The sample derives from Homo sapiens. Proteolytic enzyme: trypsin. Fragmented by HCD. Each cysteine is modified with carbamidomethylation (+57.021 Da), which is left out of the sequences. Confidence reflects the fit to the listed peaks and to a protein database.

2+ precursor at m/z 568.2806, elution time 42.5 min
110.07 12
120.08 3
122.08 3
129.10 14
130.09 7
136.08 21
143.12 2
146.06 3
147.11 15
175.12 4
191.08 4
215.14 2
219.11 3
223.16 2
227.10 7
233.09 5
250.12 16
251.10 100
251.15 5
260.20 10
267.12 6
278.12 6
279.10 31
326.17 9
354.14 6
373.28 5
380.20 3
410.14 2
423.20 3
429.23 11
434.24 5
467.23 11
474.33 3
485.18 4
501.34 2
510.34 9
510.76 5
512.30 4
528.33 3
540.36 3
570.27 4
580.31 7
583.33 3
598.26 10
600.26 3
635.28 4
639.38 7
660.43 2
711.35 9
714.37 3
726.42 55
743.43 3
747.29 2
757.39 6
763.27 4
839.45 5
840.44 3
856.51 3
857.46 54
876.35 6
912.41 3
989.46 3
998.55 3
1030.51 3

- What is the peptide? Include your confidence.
  N(+0.98)YMSEHLLK (confident)

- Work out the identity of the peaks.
  110.07 is immonium H | 129.10 is y1-H2O | 130.09 is y1-NH3 | 136.08 is immonium Y | 147.11 is y1 | 223.16 is HL-CO internal | 251.10 is a2 | 251.15 is HL internal | 260.20 is y2 | 279.10 is b2 | 354.14 is SEH internal | 373.28 is y3 | 380.20 is EHL internal | 410.14 is b3 | 429.23 is y7++ | 467.23 is SEHL internal | 485.18 is MSEH internal | 510.34 is y4 | 510.76 is y8++ | 639.38 is y5 | 726.42 is y6 | 763.27 is b6 | 839.45 is y7-H2O | 840.44 is y7-NH3 | 857.46 is y7 | 876.35 is b7

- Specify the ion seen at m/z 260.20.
  Peak m/z 260.20 -> y2: the last 2 residues (LK), charge 1+.